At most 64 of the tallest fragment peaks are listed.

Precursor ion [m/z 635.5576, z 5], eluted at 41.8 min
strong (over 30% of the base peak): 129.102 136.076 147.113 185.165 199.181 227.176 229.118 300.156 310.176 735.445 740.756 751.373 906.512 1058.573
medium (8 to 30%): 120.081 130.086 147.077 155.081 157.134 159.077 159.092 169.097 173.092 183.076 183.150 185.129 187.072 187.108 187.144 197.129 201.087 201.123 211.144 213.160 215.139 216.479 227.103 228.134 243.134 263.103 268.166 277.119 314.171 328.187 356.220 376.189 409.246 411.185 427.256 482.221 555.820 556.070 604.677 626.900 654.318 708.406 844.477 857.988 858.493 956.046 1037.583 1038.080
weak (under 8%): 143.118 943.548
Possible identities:
  LLEAIDAIDPPSRPTDKPLRLPLQDVYK: 0.90
Molecular formula: C144H237N37O43 | Monoisotopic mass: 3172.7496 Da | Bond coverage: 9 of 27 | Precursor neutral mass: 3172.752 Da | Termini: one end was not made by the enzyme | Residues the ladder does not order: I5-D9, P11-D16, K17-D25
Annotated peaks: 147.113 (y1), 310.176 (y2), 409.246 (y3), 735.445 (y12^2), 708.406 (y18^3), 740.756 (y19^3), 227.176 (b2), 356.220 (b3), 427.256 (b4), 129.102 (y1-18), 130.086 (y1-17), 147.077 (y2-17^2), 199.181 (a2), 300.156 (int(AID)), 314.171 (int(LEA)), 654.318 (int(PSRPTD)), 136.076 (immonium Y)

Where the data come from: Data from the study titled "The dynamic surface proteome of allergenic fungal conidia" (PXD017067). Sample details: organism: Alternaria alternata; material: resting conidia. The proteins had been digested by trypsin. MS instrument: Q Exactive.